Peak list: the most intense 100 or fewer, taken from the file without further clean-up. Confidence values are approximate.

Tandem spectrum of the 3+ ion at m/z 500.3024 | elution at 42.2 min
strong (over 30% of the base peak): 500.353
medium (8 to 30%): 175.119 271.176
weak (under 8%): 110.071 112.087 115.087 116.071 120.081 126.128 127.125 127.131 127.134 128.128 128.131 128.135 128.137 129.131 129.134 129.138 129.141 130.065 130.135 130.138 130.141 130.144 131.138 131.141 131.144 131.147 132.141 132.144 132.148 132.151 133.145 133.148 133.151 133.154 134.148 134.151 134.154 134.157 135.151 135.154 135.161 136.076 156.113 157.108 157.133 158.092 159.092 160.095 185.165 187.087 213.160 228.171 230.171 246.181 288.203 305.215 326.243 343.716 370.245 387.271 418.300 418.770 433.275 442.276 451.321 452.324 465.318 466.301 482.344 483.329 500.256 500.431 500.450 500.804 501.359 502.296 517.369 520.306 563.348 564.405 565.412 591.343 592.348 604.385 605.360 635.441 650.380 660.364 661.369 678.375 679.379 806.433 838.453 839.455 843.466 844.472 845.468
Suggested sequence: [TMTpro]-QSASWALK[TMTpro]
Certainty: almost certain, 99%
Could also be: n/a
Mods: a TMTpro tag on the N-terminus and a TMTpro tag on K8; Calculated mass: 1497.8801 Da; Precursor mass error: +3.5 ppm; Bond coverage: 7 of 7; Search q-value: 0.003; Protein: Tetratricopeptide repeat protein 14 (TTC14, Q96N46); Residues: 302-309; Organism: Homo sapiens; Observed mass: 1497.885 Da; Residues whose order the peaks leave open: none
Annotated peaks:
imm. W: 159.092
y1: 451.321
b4: 678.375
y2: 564.405
reporter: 134.154
reporter: 134.148
b4-H2O: 660.364
reporter: 133.145
reporter: 130.135
reporter: 132.141
b3: 591.343
reporter: 128.128
reporter: 130.141
reporter: 127.131
reporter: 133.151
reporter: 132.148
reporter: 127.125
reporter: 128.135
reporter: 129.138
y3: 635.441
reporter: 129.131
reporter: 135.151
reporter: 126.128
b2: 520.306
reporter: 131.144
b1: 433.275
reporter: 131.138
reporter: 129.141
reporter: 133.148
reporter: 130.144
reporter: 135.161
reporter: 127.134
reporter: 134.157
reporter: 134.151
reporter: 133.154
reporter: 132.144
reporter: 129.134
reporter: 131.141
reporter: 132.151
reporter: 128.137
reporter: 131.147
whole tag: 305.215
reporter: 130.138
reporter: 135.154
reporter: 128.131
b4 isotope: 679.379
y1 isotope: 452.324
imm. W isotope: 160.095
a4: 650.380
b2-H2O: 502.296
b4-H2O isotope: 661.369
a3: 563.348
b3 isotope: 592.348
y2 isotope: 565.412

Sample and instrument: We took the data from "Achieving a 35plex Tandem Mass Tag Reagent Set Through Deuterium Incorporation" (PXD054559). The sample derives from Homo sapiens. The sample: material: cells. Protease used: trypsin. Fragmentation by HCD.